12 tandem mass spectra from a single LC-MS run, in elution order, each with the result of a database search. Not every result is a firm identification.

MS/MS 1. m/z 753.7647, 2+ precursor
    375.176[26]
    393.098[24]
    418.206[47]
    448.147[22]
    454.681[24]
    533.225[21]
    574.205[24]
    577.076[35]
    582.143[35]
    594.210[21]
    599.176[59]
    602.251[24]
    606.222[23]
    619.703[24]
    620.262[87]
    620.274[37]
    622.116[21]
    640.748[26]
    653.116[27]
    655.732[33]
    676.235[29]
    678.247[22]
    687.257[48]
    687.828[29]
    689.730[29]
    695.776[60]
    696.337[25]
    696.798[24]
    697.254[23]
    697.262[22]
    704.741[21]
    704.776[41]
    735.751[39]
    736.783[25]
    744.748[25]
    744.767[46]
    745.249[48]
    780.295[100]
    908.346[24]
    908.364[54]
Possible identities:
1. QSSS[Phospho]EQC[Carbamidomethyl]SDGEGR, weak
2. QSS[Phospho]SEQC[Carbamidomethyl]SDGEGR, very weak
3. QS[Phospho]SSEQC[Carbamidomethyl]SDGEGR, very weak
Assigned peaks, taking the likeliest candidate:
y4: 418.206
y8^2: 454.681
y5: 533.225
b5-NH3: 582.143
b5: 599.176
y6-H2O: 602.251
y6: 620.262
y12-H3PO4^2: 640.748
y12^2: 689.730
prec-H3PO4^2: 704.776
prec-H2O^2: 744.748
prec-NH3^2: 745.249
y7: 780.295
y8: 908.346

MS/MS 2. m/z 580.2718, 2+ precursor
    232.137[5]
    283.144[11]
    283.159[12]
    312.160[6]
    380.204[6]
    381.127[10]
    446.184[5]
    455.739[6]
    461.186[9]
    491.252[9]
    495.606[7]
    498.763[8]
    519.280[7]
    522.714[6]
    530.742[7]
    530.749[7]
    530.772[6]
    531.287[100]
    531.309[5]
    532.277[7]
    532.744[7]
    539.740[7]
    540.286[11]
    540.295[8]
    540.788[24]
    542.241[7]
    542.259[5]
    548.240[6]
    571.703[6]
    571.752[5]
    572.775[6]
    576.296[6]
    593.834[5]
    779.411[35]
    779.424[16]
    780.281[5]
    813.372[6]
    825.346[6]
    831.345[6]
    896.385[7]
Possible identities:
1. RGS[Phospho]PAPANPGR, strong
Precursor error: -0.4 ppm
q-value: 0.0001
Assigned peaks:
y2: 232.137
b4-H3PO4: 380.204
b3: 381.127
prec-H3PO4^2: 531.287
prec-NH3^2: 571.752
y8: 779.411
b8: 831.345

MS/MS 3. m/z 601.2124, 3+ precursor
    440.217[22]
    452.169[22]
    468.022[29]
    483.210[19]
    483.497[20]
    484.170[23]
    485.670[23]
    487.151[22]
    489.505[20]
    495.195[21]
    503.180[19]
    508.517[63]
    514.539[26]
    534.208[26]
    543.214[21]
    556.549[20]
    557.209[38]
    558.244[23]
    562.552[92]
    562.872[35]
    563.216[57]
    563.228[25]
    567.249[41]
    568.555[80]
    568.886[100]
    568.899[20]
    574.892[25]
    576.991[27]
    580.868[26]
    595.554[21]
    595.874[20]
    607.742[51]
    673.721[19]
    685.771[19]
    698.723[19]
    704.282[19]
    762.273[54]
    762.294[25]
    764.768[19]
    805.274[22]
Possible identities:
1. DYGHSSSRDDY[Phospho]PS[Phospho]R, very weak
2. DYGHS[Phospho]SSRDDY[Phospho]PSR, very weak
3. DY[Phospho]GHSSSRDDY[Phospho]PSR, very weak
Assigned peaks, taking the likeliest candidate:
y11^3: 489.505
y12^3: 508.517
y13^3: 562.872
prec-H3PO4^3: 568.555
prec-H3PO4^3+i: 568.886
b11-NH3^2: 673.721
y12^2: 762.273

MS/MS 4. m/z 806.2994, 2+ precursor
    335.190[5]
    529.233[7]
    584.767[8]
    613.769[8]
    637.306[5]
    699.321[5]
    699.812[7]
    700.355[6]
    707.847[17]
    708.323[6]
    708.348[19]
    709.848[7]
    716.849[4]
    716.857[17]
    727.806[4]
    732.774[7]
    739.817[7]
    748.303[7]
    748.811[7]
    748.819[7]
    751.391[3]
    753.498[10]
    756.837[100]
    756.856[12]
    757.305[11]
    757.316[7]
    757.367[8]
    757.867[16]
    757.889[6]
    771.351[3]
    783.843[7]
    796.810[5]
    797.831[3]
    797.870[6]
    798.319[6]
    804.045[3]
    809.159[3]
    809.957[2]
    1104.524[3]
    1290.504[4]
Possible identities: no peptide assigned

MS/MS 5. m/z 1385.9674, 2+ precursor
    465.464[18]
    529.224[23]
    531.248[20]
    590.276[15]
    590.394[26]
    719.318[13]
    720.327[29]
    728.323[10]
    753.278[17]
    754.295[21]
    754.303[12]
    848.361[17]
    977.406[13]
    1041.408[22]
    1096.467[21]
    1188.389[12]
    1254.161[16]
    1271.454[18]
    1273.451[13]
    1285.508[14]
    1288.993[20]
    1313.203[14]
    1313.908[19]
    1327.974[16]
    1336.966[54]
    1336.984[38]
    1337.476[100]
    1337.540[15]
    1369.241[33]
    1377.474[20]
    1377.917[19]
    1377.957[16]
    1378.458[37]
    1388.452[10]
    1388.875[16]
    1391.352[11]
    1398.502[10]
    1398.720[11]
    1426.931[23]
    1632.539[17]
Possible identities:
1. AQEAEAQS[Phospho]EDDDEDT[Phospho]EEEQGEEK, strong
Precursor error: +1.0 ppm
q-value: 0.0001
Assigned peaks:
b5: 529.224
y5: 590.276
y6: 719.318
b7: 728.323
y7: 848.361
y8: 977.406
b10-H3PO4: 1041.408
b12-H3PO4: 1271.454
y10: 1273.451
prec-H3PO4^2: 1336.984
prec-H3PO4^2+i: 1337.476
y13: 1632.539

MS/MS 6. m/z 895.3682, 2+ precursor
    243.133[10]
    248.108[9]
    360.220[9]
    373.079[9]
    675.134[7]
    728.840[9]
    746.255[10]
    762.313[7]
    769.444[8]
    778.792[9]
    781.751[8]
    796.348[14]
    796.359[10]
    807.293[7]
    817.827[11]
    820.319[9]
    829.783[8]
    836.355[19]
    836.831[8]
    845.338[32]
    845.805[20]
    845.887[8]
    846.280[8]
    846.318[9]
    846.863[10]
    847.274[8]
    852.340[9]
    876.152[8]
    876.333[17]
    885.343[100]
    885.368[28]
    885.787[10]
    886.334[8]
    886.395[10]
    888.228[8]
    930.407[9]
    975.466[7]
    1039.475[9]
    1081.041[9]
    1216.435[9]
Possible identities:
1. HASDQNY[Phospho]NYEQVNK, very weak
2. HAS[Phospho]DQNYNYEQVNK, very weak
3. HASDQNYNY[Phospho]EQVNK, very weak
Assigned peaks, taking the likeliest candidate:
y3: 360.220
y13-H2O^2: 817.827

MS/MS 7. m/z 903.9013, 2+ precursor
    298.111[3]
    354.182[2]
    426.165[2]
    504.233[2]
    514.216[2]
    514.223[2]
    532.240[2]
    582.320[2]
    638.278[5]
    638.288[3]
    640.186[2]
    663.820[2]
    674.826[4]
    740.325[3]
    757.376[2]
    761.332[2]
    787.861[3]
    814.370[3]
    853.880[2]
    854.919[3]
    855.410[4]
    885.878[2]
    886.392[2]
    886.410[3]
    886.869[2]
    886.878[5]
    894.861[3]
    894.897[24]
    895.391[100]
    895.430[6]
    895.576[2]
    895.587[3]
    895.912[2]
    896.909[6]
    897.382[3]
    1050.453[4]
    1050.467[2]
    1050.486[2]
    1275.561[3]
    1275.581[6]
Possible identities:
1. QSTGSAPQGPAY[Phospho]HGVNR, strong
Precursor error: +1.9 ppm
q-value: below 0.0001
Assigned peaks:
b6-H2O: 514.223
b6: 532.240
y5: 582.320
y11^2: 638.288
b8-NH3: 740.325
b9: 814.370
prec-H3PO4^2: 854.919
prec-H2O^2: 894.897
prec-NH3^2: 895.391
y9: 1050.453
y11: 1275.561

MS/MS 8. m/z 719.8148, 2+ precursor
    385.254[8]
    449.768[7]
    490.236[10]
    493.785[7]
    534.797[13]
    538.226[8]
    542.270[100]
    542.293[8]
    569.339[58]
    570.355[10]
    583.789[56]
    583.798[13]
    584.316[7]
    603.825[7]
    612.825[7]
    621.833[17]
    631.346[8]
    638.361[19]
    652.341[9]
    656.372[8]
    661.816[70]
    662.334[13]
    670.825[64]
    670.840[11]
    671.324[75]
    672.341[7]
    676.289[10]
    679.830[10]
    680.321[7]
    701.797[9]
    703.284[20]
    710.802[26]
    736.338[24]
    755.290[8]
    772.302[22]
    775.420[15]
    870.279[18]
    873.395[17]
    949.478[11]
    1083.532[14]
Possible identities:
1. SST[Phospho]PLHS[Phospho]PSPIR, strong
Precursor error: +6.7 ppm
Assigned peaks:
y3: 385.254
y9^2: 542.270
y5: 569.339
y10-H3PO4^2: 583.789
y6-H3PO4: 638.361
prec-H3PO4^2: 670.825
prec-H3PO4^2+i: 671.324
y11^2: 676.289
b6: 703.284
prec-H2O^2: 710.802
y6: 736.338
b7-H3PO4: 772.302
y7-H3PO4: 775.420
b7: 870.279
y7: 873.395
y9: 1083.532

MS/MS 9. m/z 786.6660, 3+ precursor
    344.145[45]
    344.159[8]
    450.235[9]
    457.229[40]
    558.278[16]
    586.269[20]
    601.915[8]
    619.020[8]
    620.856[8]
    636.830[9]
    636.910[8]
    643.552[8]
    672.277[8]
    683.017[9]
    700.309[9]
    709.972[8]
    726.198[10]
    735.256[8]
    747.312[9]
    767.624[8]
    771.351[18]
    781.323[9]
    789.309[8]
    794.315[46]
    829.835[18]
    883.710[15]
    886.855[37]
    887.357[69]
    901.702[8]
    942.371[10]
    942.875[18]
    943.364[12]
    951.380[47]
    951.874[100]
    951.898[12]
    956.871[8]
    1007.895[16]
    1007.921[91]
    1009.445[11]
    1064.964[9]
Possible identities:
1. DDIIENAPTTHTEEY[Phospho]SGEEK, strong
Precursor error: +7.5 ppm
Assigned peaks:
b3: 344.145
b4: 457.229
a5: 558.278
b5: 586.269
y17^3: 672.277
b6: 700.309
y18^3: 709.972
b7: 771.351
y13^2: 794.315
y14^2: 829.835
y15^2: 886.855
y15^2+i: 887.357
y16-H2O^2: 942.371
y16-NH3^2: 942.875
y16^2: 951.380
y16^2+i: 951.874
y17^2: 1007.921

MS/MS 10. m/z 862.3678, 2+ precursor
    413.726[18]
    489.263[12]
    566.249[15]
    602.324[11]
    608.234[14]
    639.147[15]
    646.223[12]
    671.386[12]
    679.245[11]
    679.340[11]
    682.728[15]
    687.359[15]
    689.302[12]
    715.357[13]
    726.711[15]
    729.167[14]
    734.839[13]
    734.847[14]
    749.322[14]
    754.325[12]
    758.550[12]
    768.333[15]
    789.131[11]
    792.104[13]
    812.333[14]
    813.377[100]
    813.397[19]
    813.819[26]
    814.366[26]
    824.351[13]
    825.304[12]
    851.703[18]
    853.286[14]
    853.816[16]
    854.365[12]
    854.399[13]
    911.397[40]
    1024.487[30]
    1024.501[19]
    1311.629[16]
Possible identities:
1. TGSS[Phospho]SSILSASSESSEK, very weak
2. TGS[Phospho]SSSILSASSESSEK, very weak
3. T[Phospho]GSSSSILSASSESSEK, very weak
4. TGSSSS[Phospho]ILSASSESSEK, very weak
Assigned peaks, taking the likeliest candidate:
b8-H3PO4: 715.357
prec-H3PO4^2: 813.377
y8: 824.351
y9: 911.397
y10: 1024.487
y13: 1311.629

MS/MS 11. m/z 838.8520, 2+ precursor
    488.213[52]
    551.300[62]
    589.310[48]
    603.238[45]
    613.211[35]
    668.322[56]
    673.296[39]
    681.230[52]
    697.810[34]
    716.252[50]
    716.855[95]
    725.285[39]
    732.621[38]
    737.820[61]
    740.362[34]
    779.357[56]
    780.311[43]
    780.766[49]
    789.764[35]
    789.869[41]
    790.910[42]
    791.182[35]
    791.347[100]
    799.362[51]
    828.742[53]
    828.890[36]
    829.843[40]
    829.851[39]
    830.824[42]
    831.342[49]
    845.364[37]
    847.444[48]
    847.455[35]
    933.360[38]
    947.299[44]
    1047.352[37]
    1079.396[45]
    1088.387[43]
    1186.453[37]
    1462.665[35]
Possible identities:
1. DSERDELY[Phospho]AQWGK, very strong
Precursor error: +0.9 ppm
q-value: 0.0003
Assigned peaks:
b4: 488.213
y5: 589.310
b5: 603.238
y10^2: 673.296
y11^2: 737.820
prec-H3PO4^2: 789.869
prec-H2O^2: 829.843
b7: 845.364
b8: 1088.387

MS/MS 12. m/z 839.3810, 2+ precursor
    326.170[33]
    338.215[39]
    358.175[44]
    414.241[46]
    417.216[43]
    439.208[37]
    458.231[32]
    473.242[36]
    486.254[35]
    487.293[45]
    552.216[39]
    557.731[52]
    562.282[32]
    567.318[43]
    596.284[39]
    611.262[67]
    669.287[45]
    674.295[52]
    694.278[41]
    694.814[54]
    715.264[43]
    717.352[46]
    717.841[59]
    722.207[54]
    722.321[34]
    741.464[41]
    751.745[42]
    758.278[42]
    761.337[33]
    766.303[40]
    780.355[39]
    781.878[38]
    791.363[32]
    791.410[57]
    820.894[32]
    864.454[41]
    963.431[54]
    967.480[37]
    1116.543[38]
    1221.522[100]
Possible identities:
1. EDLVGPEVGAS[Phospho]PQSGR, weak
Assigned peaks:
y12-H3PO4^2: 562.282
y12^2: 611.262
y14^2: 717.352
b7-H2O: 722.321
b10: 967.480
y12: 1221.522

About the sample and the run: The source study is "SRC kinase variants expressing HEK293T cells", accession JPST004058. Organism of origin: Homo sapiens. Digest: trypsin.